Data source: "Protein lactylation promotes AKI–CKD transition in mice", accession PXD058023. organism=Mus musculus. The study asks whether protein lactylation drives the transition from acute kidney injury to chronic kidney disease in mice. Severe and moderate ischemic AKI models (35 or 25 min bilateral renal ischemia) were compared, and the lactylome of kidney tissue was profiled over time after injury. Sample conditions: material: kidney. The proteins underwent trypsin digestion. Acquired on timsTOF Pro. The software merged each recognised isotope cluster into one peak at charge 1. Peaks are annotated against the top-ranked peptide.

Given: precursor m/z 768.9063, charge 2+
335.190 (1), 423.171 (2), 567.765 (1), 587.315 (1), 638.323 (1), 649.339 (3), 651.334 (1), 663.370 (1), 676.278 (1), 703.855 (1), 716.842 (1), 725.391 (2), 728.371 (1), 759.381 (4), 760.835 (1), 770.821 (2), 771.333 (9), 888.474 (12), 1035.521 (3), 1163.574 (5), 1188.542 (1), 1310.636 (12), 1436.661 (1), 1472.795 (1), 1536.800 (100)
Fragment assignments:
335.190,y3 +STK
663.370,y5 +NK(hib)
888.474,y7 +PQ
1035.521,y8 +M(ox)
1163.574,y9 +Q
1310.636,y10 +F
649.339,b5
703.855,y11-NH3++
728.371,b6-H2O
423.171,FQM(ox) internal
Putative peptide: LIFQM(ox)PQNK(hib)STK [85%]
PTMs: oxidation on M5 and hydroxyisobutyrylation on K9
Formula: C68H113N17O21S
Calculated mass: 1535.8018 Da
Precursor mass error: -2.4 ppm
Explained intensity: 25%
Backbone bonds with an ion: 6 of 11
Residues the ladder does not order: P6-Q7, N8-K9, S10-K12